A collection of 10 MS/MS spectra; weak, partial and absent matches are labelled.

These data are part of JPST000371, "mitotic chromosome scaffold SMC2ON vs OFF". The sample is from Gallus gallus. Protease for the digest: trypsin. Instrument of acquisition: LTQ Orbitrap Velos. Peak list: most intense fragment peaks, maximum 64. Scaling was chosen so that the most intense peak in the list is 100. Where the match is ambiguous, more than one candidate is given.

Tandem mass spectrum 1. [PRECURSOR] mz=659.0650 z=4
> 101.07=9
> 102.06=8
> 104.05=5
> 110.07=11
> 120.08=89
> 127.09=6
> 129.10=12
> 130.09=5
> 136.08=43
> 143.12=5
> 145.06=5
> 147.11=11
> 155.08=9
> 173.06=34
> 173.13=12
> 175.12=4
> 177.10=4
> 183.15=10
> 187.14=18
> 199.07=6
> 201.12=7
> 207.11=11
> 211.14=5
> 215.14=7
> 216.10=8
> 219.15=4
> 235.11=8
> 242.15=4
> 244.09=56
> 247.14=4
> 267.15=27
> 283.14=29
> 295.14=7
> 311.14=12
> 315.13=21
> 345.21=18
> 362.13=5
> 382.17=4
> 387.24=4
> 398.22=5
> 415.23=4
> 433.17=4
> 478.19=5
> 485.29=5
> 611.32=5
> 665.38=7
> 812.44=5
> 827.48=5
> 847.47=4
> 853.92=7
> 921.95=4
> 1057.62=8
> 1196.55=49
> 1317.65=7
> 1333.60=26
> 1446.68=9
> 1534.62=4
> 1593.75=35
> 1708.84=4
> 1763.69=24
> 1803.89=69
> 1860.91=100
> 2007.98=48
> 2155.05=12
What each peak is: 102.06 is E immonium, 110.07 is H immonium, 120.08 is F immonium, 127.09 is int GP-CO, 129.10 is y1-H2O, 130.09 is y1-NH3, 136.08 is Y immonium, 145.06 is a2, 147.11 is y1, 155.08 is int GP, 173.06 is b2, 183.15 is int PI-CO, 207.11 is int AY-CO, 211.14 is int PI, 216.10 is a3, 235.11 is int AY, 244.09 is b3, 267.15 is int FF-CO, 283.14 is int YF-CO, 295.14 is int FF, 311.14 is int YF, 315.13 is b4, 345.21 is y3, 382.17 is int AYF, 398.22 is int FIH, 415.23 is int FGPI, 478.19 is b5, 611.32 is y5, 853.92 is y14²⁺, 921.95 is y16-H2O²⁺, 1196.55 is y10, 1333.60 is y11, 1446.68 is y12, 1593.75 is y13, 1803.89 is y15, 1860.91 is y16, 2007.98 is y17, 2155.05 is y18
Proposed peptides:
  DGAAYFFGPIFIHPEETEHEPTK selected as M+1 | 99%
Chemical formula: C123H170N28O37 | Share of listed intensity explained: 82%

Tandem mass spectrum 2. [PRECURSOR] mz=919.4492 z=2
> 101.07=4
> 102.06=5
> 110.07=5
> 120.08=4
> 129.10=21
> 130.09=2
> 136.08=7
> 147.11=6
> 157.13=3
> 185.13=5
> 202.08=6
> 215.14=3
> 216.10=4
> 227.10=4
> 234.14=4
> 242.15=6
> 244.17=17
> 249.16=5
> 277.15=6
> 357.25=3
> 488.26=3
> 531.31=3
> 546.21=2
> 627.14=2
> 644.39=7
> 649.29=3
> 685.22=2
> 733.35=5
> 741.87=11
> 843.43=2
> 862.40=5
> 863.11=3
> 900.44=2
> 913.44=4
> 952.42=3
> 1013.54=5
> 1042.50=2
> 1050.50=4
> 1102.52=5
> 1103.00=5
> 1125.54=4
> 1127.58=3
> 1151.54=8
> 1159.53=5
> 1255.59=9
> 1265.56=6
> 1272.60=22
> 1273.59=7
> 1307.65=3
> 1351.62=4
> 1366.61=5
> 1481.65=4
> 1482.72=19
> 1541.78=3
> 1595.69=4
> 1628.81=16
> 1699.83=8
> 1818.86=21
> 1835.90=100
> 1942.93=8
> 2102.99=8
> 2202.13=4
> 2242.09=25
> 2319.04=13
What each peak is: 102.06 is E immonium, 136.08 is Y immonium, 488.26 is y6, 733.35 is y8-NH3, 862.40 is y16²⁺, 1050.50 is y10, 1151.54 is y11, 1351.62 is y13, 1595.69 is y15
Proposed peptides:
  IKDEAETWNYVAAGGGR selected as M+1 | 80%

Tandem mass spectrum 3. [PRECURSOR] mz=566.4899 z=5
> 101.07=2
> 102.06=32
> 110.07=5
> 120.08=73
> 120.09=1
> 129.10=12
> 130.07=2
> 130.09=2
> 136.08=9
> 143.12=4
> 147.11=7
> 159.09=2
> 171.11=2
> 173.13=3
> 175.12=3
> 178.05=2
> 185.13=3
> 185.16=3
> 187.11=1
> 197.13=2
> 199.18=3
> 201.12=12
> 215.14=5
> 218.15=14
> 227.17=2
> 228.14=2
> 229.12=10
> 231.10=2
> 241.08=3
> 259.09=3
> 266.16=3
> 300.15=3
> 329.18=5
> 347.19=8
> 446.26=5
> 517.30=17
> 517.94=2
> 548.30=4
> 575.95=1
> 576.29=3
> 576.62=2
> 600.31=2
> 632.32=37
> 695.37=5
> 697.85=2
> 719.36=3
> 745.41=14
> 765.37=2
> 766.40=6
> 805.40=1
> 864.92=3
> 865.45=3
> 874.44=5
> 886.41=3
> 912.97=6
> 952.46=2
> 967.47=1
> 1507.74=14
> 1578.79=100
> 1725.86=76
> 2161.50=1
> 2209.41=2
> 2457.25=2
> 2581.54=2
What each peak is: 102.06 is E immonium, 110.07 is H immonium, 120.08 is F immonium, 129.10 is y1-H2O, 130.09 is y1-NH3, 143.12 is int AV-CO, 147.11 is y1, 159.09 is W immonium, 171.11 is int AV, 185.13 is int LA, 201.12 is y2-NH3, 218.15 is y2, 229.12 is int DL, 231.10 is int EE-CO, 241.08 is int EE-H2O, 259.09 is int EE, 266.16 is b2, 300.15 is int DLA, 329.18 is y3-H2O, 347.19 is y3, 446.26 is y4, 517.30 is y5, 575.95 is b15³⁺, 576.29 is b15³⁺+i, 632.32 is y6, 745.41 is y7, 765.37 is b7, 874.44 is y8, 912.97 is b16²⁺, 1507.74 is b13, 1578.79 is b14, 1725.86 is b15, 2457.25 is y22-H2O
Proposed peptides:
  HKSPSDLWKEDLAAFVEELDAVEAK selected as M+1 | 99%
Chemical formula: C127H195N31O42 | Share of listed intensity explained: 86%

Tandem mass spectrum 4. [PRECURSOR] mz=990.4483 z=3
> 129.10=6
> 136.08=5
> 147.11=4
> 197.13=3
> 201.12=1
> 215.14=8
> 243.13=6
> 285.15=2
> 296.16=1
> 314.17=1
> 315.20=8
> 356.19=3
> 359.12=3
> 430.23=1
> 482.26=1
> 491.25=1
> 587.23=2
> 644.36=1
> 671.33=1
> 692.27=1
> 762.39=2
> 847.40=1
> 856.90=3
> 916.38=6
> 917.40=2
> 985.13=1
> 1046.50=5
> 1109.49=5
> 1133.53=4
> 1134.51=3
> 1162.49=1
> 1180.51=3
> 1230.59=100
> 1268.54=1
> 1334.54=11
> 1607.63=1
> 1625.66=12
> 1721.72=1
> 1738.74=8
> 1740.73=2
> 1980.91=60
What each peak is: 129.10 is y1-H2O, 147.11 is y1, 201.12 is y2-NH3, 215.14 is a2, 243.13 is b2, 296.16 is b3-H2O, 314.17 is b3, 315.20 is y3, 359.12 is int AGDD, 430.23 is y4, 482.26 is b5-H2O, 587.23 is int PSGTED, 644.36 is y6, 1046.50 is y10, 1109.49 is b12, 1133.53 is y11, 1162.49 is b13-H2O, 1180.51 is b13, 1230.59 is y12, 1607.63 is b18-H2O, 1625.66 is b18, 1721.72 is b19-NH3, 1738.74 is b19
Proposed peptides:
  ELASVN[+0.9840]GHAGGDASAGDDLPSGTEDITDPAK selected as M+1 | 90%
Chemical formula: C121H190N34O53 | Share of listed intensity explained: 63%

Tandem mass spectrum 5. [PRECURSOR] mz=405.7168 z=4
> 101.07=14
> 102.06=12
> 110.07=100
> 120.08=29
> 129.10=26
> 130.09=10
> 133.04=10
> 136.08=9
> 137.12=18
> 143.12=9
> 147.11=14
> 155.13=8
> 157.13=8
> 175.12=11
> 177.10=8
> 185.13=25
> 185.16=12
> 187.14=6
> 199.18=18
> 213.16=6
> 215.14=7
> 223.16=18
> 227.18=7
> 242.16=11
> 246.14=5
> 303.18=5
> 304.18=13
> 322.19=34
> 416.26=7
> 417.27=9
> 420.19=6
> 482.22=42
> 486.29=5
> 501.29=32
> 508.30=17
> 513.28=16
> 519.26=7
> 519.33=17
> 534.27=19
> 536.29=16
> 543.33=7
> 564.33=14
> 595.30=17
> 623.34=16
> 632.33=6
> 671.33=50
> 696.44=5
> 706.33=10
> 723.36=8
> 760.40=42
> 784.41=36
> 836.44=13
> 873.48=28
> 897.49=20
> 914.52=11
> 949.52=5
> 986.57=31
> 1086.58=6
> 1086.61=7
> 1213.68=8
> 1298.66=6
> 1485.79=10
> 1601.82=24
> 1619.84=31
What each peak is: 101.07 is Q immonium, 110.07 is H immonium, 133.04 is C(cam) immonium, 185.13 is y1, 199.18 is int LL-CO, 223.16 is a2, 227.18 is int LL, 304.18 is b3-H2O, 322.19 is b3, 482.22 is y3, 513.28 is b9²⁺, 534.27 is b5, 595.30 is y4, 671.33 is b6, 706.33 is y5-NH3, 723.36 is y5, 784.41 is b7, 836.44 is y6, 897.49 is b8, 949.52 is y7, 1086.58 is y8, 1298.66 is b11, 1619.84 is precursor
Proposed peptides:
  HLAPDHLLQIC[+57.0215]HR[+10.0083] | 99%
Chemical formula: C64[13C]6H112N20[15N]4O18S | Share of listed intensity explained: 49%

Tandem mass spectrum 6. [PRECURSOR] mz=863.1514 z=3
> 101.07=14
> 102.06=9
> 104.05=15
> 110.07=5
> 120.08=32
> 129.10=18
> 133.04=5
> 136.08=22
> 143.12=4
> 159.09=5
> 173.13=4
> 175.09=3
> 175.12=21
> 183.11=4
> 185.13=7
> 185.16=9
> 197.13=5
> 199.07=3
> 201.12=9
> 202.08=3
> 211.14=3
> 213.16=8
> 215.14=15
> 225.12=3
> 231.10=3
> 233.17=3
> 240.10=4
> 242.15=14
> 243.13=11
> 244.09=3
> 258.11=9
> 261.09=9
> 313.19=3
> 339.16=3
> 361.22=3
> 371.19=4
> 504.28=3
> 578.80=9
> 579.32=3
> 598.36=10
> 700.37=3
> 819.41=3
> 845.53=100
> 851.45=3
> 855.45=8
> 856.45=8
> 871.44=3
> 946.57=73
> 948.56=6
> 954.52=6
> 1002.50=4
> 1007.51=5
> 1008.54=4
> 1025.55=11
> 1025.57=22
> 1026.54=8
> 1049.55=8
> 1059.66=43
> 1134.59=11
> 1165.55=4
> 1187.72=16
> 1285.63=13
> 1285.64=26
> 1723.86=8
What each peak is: 101.07 is Q immonium, 102.06 is a1, 104.05 is M immonium, 120.08 is F immonium, 173.13 is int TV-CO, 175.12 is y1, 183.11 is int TV-H2O, 185.16 is int VL-CO, 197.13 is int LT-H2O, 201.12 is int TV, 213.16 is int VL, 215.14 is int LT, 225.12 is int IE-H2O, 240.10 is b2-H2O, 242.15 is int LQ, 243.13 is int IE, 258.11 is b2, 261.09 is int ME, 339.16 is b3-H2O, 371.19 is int IEQ, 504.28 is b9-H2O²⁺, 578.80 is b10²⁺, 598.36 is b5, 845.53 is y7, 855.45 is b7, 856.45 is b7+i, 946.57 is y8, 954.52 is b8, 1008.54 is b9-NH3, 1025.57 is b9, 1059.66 is y9, 1187.72 is y10, 1285.64 is b11
Proposed peptides:
  EQVKIEQVAMELQLTPFTVLLR selected as M+2 | 99%
Chemical formula: C117H197N29O34S | Share of listed intensity explained: 74%

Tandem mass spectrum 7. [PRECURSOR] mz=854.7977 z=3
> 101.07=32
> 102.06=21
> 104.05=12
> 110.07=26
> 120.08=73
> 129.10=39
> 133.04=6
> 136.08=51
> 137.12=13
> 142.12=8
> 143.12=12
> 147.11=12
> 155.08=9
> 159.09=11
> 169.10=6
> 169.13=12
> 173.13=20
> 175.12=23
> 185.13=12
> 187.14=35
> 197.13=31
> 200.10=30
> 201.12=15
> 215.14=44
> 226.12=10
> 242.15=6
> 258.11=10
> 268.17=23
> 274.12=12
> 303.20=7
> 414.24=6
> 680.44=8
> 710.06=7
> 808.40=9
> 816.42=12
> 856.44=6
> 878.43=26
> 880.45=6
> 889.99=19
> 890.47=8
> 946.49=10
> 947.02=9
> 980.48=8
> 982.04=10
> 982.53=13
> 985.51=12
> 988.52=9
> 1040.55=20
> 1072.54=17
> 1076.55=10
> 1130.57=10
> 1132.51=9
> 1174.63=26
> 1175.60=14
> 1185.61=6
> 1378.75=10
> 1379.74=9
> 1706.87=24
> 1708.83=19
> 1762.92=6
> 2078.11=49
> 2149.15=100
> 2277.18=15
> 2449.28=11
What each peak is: 101.07 is Q immonium, 102.06 is E immonium, 120.08 is F immonium, 137.12 is y1-H2O, 173.13 is int LS-CO, 185.13 is int AL, 187.14 is a2, 197.13 is b2-H2O, 200.10 is int AQ, 201.12 is int LS, 215.14 is b2, 242.15 is int LQ, 258.11 is int QE, 268.17 is b3-H2O, 414.24 is b4, 889.99 is y16²⁺, 982.04 is y18²⁺, 985.51 is y8, 1072.54 is y9, 1174.63 is y22²⁺, 1378.75 is y12, 2078.11 is y19, 2149.15 is y20, 2277.18 is y21, 2449.28 is y23
Proposed peptides:
  LTAQADALTAEVGK[+8.0142]LSGFLQQQEK[+8.0142] | 90%
Chemical formula: C99[13C]12H184N26[15N]4O38 | Share of listed intensity explained: 56%

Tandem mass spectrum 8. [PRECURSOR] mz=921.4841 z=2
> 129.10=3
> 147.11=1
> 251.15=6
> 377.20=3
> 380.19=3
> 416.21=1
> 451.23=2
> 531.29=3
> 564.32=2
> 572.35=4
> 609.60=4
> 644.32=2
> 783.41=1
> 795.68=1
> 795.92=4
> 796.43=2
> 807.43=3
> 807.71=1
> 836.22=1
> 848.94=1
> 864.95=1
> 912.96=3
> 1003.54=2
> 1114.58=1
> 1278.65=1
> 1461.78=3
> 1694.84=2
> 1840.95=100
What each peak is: 129.10 is y1-H2O, 147.11 is y1, 251.15 is b2, 377.20 is y3, 380.19 is b3, 451.23 is b4, 564.32 is b5, 783.41 is b13²⁺, 795.92 is y13²⁺, 1461.78 is y12, 1694.84 is b14, 1840.95 is precursor
Proposed peptides:
  LHEALKQC[+57.0215]QDLKTEK selected as M+1 | 99%
Chemical formula: C78H133N23O26S | Share of listed intensity explained: 81%

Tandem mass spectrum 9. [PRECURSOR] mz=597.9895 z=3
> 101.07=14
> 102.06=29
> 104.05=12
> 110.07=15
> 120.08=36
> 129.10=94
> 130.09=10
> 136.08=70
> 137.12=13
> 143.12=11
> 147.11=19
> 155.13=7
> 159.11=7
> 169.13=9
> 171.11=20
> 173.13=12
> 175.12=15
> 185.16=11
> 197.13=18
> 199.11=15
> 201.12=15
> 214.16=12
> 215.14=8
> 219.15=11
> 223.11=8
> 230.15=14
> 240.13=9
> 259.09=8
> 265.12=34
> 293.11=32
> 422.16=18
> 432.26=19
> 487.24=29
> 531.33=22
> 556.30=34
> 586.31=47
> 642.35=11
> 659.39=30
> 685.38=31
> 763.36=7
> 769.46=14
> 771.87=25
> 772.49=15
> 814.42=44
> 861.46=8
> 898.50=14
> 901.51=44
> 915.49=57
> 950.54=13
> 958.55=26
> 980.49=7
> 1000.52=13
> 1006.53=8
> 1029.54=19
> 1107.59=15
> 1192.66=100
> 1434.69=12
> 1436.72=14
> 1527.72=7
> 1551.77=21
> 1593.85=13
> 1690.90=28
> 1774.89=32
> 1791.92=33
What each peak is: 101.07 is Q immonium, 102.06 is E immonium, 104.05 is M immonium, 137.12 is y1-H2O, 155.13 is y1, 171.11 is a2, 199.11 is b2, 487.24 is y4, 586.31 is y5, 685.38 is y6, 814.42 is y7, 861.46 is b8-H2O, 1000.52 is y9, 1107.59 is b10, 1593.85 is y14, 1690.90 is y15
Proposed peptides:
  TPSQK[+8.0142]LESVEVVSNMK[+8.0142] | 99%
Chemical formula: C63[13C]12H130N16[15N]4O27S | Share of listed intensity explained: 24%

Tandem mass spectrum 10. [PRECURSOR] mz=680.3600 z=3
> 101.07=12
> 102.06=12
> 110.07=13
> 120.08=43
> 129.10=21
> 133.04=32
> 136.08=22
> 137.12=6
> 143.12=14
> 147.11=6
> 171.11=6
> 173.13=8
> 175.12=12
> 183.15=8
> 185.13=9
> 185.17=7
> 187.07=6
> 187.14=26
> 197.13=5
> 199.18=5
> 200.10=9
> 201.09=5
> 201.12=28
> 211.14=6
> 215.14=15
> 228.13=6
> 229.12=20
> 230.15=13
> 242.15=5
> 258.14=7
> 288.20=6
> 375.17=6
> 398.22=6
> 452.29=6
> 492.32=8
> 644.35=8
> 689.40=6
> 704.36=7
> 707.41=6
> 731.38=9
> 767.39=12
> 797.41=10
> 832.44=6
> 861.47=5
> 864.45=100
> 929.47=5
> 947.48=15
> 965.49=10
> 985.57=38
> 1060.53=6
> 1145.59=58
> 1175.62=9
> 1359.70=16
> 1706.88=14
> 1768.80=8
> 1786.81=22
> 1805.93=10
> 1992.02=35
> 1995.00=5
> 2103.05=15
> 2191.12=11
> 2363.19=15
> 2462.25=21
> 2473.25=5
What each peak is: 102.06 is E immonium, 110.07 is H immonium, 120.08 is F immonium, 185.13 is y1, 242.15 is y2, 398.22 is b3, 452.29 is y4, 644.35 is b5, 767.39 is y7, 864.45 is y8, 947.48 is b8-H2O, 965.49 is b8, 1175.62 is b10
Proposed peptides:
  FLHVFFSSPLPGEEPLGR[+10.0083] | 90%
Chemical formula: C91[13C]6H141N19[15N]4O25 | Share of listed intensity explained: 27%